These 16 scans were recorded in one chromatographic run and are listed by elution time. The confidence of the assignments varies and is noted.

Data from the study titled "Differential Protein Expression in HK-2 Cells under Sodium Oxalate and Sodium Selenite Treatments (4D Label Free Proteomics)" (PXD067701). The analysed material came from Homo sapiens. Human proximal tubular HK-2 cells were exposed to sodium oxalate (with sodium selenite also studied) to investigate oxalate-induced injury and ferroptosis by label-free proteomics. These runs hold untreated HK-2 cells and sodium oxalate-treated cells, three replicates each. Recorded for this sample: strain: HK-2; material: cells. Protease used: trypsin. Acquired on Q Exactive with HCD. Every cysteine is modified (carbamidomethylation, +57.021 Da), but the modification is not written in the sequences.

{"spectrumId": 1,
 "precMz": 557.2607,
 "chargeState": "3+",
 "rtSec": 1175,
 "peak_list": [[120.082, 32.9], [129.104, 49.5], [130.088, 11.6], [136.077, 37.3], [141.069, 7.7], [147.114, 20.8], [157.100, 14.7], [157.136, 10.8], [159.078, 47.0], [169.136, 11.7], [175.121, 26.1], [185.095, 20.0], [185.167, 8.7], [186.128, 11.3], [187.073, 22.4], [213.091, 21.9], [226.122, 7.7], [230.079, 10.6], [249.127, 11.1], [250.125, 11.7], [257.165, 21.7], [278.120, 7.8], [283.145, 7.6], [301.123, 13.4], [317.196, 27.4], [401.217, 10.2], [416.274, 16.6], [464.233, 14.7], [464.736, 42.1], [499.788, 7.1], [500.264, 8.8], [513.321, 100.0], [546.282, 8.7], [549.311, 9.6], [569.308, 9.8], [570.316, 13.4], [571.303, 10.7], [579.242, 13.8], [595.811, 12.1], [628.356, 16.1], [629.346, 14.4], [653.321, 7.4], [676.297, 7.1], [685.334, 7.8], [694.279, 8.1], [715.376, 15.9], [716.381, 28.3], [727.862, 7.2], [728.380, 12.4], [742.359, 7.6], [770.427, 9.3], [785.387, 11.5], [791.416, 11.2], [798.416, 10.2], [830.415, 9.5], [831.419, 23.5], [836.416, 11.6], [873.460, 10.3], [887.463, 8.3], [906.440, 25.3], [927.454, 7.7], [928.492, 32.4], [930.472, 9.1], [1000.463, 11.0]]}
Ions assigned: immonium Y (136.077); a2 (159.078); y1 (175.121); b2 (187.073); y5++ (257.165); b3 (301.123); y3 (317.196); y4 (416.274); y5 (513.321); y10++ (546.282); y6 (628.356); y12++ (685.334); y13++ (742.359); y7 (791.416); y8 (906.440)
ID: DANYDGKDYDPVAAR
Match probability: 99%
Bond coverage: 10 of 14

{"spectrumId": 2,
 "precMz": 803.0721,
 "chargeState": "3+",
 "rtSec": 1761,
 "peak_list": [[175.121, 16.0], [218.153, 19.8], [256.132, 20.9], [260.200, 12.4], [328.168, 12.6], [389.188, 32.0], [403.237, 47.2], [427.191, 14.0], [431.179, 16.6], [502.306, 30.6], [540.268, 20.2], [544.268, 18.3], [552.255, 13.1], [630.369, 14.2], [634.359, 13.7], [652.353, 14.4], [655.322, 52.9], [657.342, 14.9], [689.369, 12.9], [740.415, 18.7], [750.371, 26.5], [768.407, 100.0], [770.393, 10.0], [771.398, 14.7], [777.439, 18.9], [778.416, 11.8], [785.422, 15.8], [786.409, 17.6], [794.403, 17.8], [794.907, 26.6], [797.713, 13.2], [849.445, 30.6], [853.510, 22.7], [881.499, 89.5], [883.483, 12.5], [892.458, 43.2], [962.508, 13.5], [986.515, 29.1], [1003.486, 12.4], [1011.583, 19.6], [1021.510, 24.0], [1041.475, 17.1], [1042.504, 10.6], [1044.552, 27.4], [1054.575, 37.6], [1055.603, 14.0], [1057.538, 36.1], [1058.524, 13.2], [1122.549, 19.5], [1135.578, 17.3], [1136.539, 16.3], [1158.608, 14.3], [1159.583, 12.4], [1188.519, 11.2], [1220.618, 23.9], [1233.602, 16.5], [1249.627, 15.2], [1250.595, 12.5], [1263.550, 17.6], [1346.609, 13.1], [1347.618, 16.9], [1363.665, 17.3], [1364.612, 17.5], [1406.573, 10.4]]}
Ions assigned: y2 (218.153); b6++ (328.168); y4 (403.237); y5 (502.306); y6 (630.369); b6 (655.322); a7 (740.415); b7 (768.407); y7 (777.439); b8 (881.499); y8 (892.458); y9-H2O (1003.486); y9 (1021.510); b9 (1044.552); b20-NH3++ (1122.549); b10 (1158.608); y12-NH3 (1346.609); y12-NH3 M+1 (1347.618); y12 (1363.665)
ID: SRPENAIIYNNNEDFQVGQAK
Match probability: 99%
Bond coverage: 12 of 20

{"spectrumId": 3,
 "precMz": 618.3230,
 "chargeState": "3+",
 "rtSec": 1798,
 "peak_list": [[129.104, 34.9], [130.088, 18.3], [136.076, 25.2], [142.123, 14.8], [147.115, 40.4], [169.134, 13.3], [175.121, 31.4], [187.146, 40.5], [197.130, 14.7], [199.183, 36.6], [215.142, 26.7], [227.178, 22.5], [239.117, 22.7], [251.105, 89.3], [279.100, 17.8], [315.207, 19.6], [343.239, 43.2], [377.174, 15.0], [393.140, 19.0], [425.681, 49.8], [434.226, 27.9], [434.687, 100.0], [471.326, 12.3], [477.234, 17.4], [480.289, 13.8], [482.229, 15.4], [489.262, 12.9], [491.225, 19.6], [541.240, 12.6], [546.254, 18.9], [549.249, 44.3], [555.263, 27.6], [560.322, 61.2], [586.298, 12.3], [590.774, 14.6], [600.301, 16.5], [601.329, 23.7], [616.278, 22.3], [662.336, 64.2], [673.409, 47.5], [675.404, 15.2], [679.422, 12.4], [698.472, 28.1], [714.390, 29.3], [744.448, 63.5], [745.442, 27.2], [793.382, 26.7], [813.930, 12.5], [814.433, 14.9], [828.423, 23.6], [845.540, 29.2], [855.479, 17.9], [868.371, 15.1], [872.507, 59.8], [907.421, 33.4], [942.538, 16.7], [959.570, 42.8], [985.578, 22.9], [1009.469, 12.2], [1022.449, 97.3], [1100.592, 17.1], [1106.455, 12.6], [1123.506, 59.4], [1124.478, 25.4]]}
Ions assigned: y1 (175.121); b2 (239.117); b6++ (377.174); b7-H2O++ (425.681); b7++ (434.687); b8-H2O++ (482.229); b8++ (491.225); b9-H2O++ (546.254); b9++ (555.263); y5 (560.322); b10++ (590.774); b5 (616.278); y6 (673.409); y7 (744.448); y8-NH3 (855.479); b7 (868.371); y8 (872.507); y9 (985.578)
ID: HTTFEHDIQALGTQVR
Match probability: 99%
Bond coverage: 9 of 15

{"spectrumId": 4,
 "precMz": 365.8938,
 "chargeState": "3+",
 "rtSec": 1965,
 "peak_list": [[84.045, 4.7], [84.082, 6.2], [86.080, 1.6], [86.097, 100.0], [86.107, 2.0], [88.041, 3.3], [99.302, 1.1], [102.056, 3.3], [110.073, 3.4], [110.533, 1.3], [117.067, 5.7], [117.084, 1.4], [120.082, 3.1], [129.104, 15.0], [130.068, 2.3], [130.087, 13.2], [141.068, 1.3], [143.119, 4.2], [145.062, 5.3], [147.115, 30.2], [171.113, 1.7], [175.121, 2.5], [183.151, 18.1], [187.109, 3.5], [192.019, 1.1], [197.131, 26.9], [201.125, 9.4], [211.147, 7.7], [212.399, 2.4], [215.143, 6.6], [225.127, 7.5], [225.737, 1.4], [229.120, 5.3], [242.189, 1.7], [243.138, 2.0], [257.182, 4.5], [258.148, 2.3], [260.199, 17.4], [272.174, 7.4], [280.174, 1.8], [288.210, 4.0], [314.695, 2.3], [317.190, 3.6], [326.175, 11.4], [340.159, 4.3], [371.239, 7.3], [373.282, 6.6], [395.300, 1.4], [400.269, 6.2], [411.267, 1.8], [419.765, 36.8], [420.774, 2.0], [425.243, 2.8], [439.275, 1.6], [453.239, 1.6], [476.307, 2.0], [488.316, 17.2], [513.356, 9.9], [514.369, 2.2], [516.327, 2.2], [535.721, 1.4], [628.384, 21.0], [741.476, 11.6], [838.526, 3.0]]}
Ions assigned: immonium K-NH3 (84.082); immonium L/I (86.097); immonium D (88.041); a2 (117.067); internal-GL-CO (143.119); b2 (145.062); internal-GL (171.113); y1 (175.121); internal-LP-CO (183.151); internal-LD-CO (201.125); internal-LP (211.147); internal-LD (229.120); internal-IK (242.189); y4++ (257.182); b3 (258.148); y2 (272.174); y5++ (314.695); internal-PLD (326.175); y6++ (371.239); y3 (400.269); y7++ (419.765); y8++ (476.307); y4 (513.356); y5 (628.384); y6 (741.476); y7 (838.526)
ID: SGLPLDIKPR
Match probability: 99%
Bond coverage: 8 of 9

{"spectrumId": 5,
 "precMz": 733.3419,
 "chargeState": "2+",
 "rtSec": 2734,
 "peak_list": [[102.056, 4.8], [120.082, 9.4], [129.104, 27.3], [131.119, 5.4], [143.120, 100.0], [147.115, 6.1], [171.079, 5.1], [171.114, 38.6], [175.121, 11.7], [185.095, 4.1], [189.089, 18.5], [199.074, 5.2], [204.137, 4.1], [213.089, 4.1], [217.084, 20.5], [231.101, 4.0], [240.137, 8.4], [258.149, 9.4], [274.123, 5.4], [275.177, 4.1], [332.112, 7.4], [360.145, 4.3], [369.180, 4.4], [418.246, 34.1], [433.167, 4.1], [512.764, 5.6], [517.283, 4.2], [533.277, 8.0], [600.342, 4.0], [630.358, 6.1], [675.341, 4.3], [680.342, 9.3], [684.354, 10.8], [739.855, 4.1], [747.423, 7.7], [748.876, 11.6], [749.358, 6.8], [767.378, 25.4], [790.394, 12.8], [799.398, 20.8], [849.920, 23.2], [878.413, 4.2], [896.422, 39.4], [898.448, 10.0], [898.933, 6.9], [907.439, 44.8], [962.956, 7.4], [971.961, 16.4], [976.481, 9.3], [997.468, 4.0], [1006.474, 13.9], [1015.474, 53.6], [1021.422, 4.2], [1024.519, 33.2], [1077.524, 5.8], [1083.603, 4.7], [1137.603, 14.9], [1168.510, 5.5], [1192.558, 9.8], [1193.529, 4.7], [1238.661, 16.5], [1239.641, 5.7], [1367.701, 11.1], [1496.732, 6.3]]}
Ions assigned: immonium E (102.056); y1 (175.121); b2 (274.123); y5 (517.283); y6 (630.358); y7 (790.394); y8 (976.481); y9 (1077.524); y10 (1192.558)
ID: LCDTWCIEAAAR
Match probability: 90%
Bond coverage: 7 of 11

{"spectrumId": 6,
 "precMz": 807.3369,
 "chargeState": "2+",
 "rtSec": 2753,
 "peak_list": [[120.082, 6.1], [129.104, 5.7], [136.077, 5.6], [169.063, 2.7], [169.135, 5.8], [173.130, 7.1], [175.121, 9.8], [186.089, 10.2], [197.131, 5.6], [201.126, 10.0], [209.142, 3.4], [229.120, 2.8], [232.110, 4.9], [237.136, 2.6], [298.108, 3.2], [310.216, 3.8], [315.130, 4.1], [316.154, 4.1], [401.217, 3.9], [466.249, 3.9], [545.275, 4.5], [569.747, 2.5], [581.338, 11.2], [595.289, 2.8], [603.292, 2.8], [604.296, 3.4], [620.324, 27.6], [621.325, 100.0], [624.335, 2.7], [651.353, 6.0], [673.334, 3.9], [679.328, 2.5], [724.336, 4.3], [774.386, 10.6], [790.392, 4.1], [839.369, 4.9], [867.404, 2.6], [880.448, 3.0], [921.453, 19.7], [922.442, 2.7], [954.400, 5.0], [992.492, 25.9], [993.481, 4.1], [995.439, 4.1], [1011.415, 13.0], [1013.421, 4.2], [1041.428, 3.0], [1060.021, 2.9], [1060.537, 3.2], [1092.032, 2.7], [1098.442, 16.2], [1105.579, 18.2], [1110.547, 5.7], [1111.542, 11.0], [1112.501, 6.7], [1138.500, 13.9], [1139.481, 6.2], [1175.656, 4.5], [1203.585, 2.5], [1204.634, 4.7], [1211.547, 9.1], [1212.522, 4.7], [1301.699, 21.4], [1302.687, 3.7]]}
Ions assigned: a2 (173.130); y1 (175.121); b2 (201.126); b3 (316.154); y9++ (569.747); y5 (679.328); y7 (954.400); y8 (1041.428)
ID: SLDCPSCDMMELR
Match probability: 90%
Bond coverage: 7 of 12

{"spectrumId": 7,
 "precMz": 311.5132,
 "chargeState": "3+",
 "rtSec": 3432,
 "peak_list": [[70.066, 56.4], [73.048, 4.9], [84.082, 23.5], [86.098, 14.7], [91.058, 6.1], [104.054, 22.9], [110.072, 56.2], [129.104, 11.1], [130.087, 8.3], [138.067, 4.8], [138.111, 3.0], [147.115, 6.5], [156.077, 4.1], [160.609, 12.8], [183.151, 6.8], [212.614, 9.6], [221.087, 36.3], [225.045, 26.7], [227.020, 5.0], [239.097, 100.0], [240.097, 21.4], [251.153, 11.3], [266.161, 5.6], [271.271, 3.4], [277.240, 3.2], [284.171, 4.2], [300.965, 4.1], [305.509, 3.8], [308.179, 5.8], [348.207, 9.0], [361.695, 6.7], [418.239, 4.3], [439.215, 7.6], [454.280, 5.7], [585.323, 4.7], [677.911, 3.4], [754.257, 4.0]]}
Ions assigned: immonium P (70.066); immonium K-NH3 (84.082); immonium L/I (86.098); immonium M (104.054); immonium H (110.072); y1-H2O (129.104); y1-NH3 (130.087); y1 (147.115); a2 (183.151); y2-H2O (266.161); y2 (284.171); prec-H2O+++ (305.509); b3 (348.207); y6++ (361.695); y7++ (418.239); internal-LHMG (439.215); y4 (454.280); y5 (585.323)
ID: PLHMGLHK
Match probability: 95%
Bond coverage: 6 of 7

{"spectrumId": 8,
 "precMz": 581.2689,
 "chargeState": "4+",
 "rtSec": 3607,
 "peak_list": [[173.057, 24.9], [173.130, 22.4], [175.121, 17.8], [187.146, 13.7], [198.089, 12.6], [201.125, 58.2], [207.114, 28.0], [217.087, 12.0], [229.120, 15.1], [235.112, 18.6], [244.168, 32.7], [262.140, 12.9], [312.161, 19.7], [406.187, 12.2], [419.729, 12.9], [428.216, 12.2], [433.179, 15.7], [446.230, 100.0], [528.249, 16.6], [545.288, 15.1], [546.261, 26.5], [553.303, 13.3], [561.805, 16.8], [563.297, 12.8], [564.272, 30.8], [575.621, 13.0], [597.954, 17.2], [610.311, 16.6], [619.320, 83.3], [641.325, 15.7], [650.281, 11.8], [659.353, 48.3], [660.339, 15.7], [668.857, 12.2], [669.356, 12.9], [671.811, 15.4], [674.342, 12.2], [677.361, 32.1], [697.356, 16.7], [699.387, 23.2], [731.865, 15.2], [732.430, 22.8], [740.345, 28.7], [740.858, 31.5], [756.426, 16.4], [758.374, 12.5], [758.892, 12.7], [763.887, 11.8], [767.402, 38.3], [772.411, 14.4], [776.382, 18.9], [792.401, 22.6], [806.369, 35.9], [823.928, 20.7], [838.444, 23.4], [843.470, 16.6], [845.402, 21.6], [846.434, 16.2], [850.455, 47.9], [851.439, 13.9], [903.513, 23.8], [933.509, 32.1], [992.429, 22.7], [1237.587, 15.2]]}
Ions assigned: b2 (173.057); y1 (175.121); y3 (406.187); y12++ (671.811); y13++ (740.345); y15++ (845.402); y8 (992.429)
ID: DGDGWTPLHAAAHWGVEDACR with an M+1 precursor
Match probability: 65%

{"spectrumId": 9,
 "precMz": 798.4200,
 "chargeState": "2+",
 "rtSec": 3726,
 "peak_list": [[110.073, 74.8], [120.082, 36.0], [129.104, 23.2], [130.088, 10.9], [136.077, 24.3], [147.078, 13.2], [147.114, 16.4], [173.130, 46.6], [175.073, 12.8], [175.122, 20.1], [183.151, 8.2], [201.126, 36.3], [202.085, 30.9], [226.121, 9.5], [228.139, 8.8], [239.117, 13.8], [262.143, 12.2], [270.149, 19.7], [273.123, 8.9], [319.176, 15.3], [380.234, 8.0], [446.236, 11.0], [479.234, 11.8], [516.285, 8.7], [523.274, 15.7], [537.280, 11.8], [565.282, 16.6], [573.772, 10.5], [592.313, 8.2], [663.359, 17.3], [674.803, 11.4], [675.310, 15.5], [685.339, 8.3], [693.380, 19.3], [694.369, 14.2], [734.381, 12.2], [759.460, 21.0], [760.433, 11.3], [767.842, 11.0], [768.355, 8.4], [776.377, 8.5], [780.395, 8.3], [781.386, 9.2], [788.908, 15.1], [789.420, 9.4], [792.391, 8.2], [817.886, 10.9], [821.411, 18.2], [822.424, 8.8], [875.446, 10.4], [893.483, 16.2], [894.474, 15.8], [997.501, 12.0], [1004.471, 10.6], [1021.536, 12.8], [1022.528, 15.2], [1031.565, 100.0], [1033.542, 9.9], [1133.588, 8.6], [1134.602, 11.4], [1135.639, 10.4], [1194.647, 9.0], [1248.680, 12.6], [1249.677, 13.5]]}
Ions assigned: y1-H2O (129.104); y1-NH3 (130.088); immonium Y (136.077); y1 (147.114); a2 (173.130); b2 (201.126); b3-H2O (270.149); y4 (479.234); y10++ (516.285); y5 (592.313); y6 (663.359); y7 (734.381); prec-H2O++ (789.420); y8 (821.411); y10 (1031.565); y11 (1194.647)
ID: SISNYPLSAALTCAK
Match probability: 99%
Bond coverage: 9 of 14

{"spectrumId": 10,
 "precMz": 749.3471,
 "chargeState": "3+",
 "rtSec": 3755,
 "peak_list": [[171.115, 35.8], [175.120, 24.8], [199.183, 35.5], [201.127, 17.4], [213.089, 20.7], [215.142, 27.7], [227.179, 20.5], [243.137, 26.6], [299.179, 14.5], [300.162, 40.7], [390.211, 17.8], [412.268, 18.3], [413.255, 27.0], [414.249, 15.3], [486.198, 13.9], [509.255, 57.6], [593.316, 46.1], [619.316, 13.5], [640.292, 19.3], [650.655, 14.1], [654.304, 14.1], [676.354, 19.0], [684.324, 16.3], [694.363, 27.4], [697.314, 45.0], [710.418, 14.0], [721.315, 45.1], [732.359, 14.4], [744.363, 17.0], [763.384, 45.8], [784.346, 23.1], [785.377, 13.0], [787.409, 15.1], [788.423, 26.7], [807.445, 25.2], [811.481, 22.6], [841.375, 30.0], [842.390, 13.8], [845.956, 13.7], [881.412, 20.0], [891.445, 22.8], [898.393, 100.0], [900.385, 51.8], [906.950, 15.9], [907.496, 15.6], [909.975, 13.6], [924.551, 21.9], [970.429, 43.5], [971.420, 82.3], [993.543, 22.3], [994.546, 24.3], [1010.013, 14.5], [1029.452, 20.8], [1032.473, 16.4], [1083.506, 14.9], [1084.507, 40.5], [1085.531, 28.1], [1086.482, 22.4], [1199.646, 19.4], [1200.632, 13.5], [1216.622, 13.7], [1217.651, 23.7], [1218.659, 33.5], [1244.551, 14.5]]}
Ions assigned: y1 (175.120); a2 (215.142); b2 (243.137); b3 (390.211); y5 (509.255); y6 (640.292); y7 (697.314); y17++ (721.315); y8 (784.346); b7-H2O (787.409); y9 (841.375); y10 (898.393)
ID: ELFLNSTPGGGSGMGGSGMGGYGR
Match probability: 90%
Bond coverage: 10 of 23

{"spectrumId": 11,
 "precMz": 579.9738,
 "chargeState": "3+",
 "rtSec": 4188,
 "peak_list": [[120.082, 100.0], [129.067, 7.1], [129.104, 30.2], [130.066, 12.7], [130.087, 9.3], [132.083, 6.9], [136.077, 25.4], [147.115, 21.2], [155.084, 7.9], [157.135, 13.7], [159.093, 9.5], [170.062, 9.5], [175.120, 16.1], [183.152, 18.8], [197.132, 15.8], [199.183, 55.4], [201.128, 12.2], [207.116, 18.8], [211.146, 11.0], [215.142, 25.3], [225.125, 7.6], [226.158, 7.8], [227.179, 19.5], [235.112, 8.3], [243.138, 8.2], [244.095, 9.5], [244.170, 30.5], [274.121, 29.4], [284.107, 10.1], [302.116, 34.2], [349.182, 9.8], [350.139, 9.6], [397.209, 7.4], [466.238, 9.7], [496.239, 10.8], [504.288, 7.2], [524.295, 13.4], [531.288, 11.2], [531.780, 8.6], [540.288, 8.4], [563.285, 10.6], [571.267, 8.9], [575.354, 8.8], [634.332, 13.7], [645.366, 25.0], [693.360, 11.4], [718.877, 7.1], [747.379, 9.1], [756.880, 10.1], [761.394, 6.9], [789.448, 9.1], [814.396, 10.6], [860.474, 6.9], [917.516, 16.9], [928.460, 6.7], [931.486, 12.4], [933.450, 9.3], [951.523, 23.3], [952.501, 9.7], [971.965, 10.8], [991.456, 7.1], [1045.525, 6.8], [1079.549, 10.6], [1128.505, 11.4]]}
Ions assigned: immonium F (120.082); immonium W (159.093); y1 (175.120); a2 (274.121); b2-H2O (284.107); b2 (302.116); y10-NH3++ (531.780); y10++ (540.288); y12++ (645.366); y9 (951.523); y10 (1079.549)
ID: DWFPLQGGQGQVHLR
Match probability: 60%

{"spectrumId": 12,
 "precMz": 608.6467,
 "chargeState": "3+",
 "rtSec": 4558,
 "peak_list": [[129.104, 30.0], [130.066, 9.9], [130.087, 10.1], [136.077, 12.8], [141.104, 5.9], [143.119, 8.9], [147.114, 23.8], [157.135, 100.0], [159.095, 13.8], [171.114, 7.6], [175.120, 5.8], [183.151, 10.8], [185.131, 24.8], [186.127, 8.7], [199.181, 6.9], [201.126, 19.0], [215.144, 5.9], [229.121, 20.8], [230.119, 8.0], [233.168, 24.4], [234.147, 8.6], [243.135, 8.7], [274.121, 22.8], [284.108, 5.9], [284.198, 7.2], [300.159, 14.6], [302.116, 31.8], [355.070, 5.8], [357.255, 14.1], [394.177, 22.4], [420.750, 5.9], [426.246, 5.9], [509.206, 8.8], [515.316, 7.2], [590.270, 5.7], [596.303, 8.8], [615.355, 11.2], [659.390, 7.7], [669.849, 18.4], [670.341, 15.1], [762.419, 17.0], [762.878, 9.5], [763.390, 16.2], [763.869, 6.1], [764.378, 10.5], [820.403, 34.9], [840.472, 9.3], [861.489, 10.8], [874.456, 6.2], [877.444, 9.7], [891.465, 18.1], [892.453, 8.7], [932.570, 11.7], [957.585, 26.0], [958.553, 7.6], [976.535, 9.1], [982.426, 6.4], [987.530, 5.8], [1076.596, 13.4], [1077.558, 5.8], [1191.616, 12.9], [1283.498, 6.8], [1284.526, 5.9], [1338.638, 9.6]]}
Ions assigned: y1-H2O (129.104); y1-NH3 (130.087); y1 (147.114); a2 (157.135); immonium W (159.095); b2 (185.131); b3 (300.159); y3 (357.255); y11++ (596.303); y6 (615.355); y12++ (669.849); y7 (762.419); y13++ (762.878); y14++ (820.403); y8-NH3 (874.456); y8 (891.465); y10 (1076.596); y11 (1191.616)
ID: AIDWFDGKEFSGNPIK
Match probability: 99%
Bond coverage: 10 of 15

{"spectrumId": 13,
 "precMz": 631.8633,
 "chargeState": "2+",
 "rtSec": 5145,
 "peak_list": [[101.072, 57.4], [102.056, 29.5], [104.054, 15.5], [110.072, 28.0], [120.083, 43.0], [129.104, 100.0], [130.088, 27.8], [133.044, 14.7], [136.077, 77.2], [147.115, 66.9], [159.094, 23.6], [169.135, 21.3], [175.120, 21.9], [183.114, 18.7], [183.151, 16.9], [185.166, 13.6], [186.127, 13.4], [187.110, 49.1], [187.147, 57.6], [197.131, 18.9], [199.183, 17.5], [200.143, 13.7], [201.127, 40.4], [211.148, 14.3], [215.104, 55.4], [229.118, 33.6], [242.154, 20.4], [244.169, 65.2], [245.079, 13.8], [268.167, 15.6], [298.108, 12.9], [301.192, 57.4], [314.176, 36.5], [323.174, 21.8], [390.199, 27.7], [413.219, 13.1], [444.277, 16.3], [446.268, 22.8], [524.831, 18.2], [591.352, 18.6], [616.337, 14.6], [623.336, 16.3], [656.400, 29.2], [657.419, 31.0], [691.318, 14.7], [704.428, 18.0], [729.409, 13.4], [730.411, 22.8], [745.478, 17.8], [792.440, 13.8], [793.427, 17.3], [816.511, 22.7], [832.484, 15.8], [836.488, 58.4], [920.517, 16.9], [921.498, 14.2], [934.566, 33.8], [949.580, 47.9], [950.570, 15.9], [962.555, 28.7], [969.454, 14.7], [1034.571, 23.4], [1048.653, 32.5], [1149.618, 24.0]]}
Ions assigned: immonium F (120.083); y1-NH3 (130.088); y1 (147.115); a2 (201.127); b2 (229.118); y2 (244.169); y4 (444.277); y5 (591.352); prec-NH3++ (623.336); y6 (704.428); y7 (832.484); y9 (1034.571); y10 (1149.618)
ID: IDTTQLFSLPK
Match probability: 99%
Bond coverage: 8 of 10

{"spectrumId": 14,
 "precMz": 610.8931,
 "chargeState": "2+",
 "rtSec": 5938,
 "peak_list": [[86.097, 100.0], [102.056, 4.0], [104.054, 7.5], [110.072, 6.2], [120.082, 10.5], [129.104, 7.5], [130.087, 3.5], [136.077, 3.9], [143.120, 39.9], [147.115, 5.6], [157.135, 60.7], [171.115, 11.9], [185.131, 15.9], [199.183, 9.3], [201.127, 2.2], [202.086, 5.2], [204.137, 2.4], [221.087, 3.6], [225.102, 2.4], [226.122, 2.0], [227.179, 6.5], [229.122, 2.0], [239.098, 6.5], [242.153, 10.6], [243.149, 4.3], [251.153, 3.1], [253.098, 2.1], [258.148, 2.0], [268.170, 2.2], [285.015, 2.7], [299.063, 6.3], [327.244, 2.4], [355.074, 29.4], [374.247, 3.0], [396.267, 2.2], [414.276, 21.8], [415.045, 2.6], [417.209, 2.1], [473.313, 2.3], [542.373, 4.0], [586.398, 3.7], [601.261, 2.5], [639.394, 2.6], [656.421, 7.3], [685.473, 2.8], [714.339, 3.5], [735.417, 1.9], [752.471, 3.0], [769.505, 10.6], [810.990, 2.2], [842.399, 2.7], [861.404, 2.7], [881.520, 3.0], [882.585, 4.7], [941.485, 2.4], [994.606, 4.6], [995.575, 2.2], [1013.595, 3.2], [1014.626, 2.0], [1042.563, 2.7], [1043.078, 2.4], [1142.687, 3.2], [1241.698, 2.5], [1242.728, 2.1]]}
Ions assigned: immonium L/I (86.097); immonium E (102.056); immonium H (110.072); y1-H2O (129.104); y1-NH3 (130.087); y1 (147.115); a2 (199.183); b2 (227.179); y5 (639.394); y6 (752.471); y7 (881.520); y8 (994.606)
ID: LLLEILHEIK
Match probability: 70%

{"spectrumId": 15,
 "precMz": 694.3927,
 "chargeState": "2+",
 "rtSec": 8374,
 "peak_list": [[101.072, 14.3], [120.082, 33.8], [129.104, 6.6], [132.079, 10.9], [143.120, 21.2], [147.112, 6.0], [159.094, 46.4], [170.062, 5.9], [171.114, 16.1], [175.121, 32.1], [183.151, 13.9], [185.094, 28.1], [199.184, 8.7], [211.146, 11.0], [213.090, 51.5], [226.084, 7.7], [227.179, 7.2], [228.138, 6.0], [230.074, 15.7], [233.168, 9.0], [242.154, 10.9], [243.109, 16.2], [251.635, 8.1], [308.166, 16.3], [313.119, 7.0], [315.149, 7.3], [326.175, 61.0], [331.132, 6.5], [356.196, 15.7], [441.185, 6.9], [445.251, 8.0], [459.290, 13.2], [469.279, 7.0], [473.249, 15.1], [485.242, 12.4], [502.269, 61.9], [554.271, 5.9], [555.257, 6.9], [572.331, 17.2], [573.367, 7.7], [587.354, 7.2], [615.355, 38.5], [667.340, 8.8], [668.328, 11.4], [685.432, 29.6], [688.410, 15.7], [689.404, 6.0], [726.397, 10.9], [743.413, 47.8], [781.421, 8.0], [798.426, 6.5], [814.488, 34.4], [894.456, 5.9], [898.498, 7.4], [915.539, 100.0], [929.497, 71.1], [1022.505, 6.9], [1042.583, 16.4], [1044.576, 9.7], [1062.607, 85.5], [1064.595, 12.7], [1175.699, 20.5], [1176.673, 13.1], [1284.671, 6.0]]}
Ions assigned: immonium F (120.082); internal-GI-CO (143.120); internal-GI (171.114); y1 (175.121); internal-PL-CO (183.151); a2 (185.094); internal-LL-CO (199.184); internal-PL (211.146); b2 (213.090); internal-LL (227.179); internal-LN (228.138); b3-H2O (308.166); b3 (326.175); a4 (445.251); b4 (473.249); y7 (814.488); y8-NH3 (898.498); y8 (915.539); b8 (929.497); y9 (1062.607); y10 (1175.699)
ID: DPLFTELLNGIR
Match probability: 99%
Bond coverage: 6 of 11

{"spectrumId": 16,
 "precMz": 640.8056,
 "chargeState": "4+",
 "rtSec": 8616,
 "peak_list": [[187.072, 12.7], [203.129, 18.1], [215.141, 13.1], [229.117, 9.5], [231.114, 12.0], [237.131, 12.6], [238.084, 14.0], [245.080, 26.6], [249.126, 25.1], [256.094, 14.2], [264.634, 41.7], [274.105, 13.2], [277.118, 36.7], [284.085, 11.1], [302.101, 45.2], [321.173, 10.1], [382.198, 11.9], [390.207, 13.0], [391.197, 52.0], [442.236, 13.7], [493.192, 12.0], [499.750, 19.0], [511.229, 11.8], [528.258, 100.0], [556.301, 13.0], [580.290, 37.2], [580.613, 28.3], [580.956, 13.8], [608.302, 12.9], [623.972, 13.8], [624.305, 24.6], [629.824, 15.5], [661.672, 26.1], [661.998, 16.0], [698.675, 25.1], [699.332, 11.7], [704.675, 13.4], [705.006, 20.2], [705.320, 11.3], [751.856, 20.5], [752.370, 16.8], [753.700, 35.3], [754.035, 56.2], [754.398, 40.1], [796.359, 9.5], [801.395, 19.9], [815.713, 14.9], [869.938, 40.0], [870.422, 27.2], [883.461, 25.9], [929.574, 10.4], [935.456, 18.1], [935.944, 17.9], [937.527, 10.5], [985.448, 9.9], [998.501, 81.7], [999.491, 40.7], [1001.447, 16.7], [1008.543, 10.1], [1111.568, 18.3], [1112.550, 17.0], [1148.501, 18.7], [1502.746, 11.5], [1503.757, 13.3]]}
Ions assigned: internal-GE (187.072); internal-DE (245.080); internal-EF-CO (249.126); y4++ (264.634); a3 (274.105); internal-EF (277.118); b3-H2O (284.085); b3 (302.101); y5++ (321.173); internal-FEL (390.207); y3 (391.197); y7++ (442.236); y8++ (499.750); y4-NH3 (511.229); y4 (528.258); y9++ (556.301); y14+++ (580.290); y15+++ (623.972); y5-NH3 (624.305); y10++ (629.824); y16+++ (661.672); y17+++ (704.675); y17+++ M+1 (705.006); y12++ (751.856); y18+++ (753.700); y18+++ M+1 (754.035); y13++ (801.395); y20+++ (815.713); y14++ (869.938); y7 (883.461); y15++ (935.456); y8 (998.501); y9 (1111.568); y12 (1502.746); y12 M+1 (1503.757)
ID: N(deam)GEFELMHVDEFIDELLHSER
Match probability: 95%
Bond coverage: 15 of 20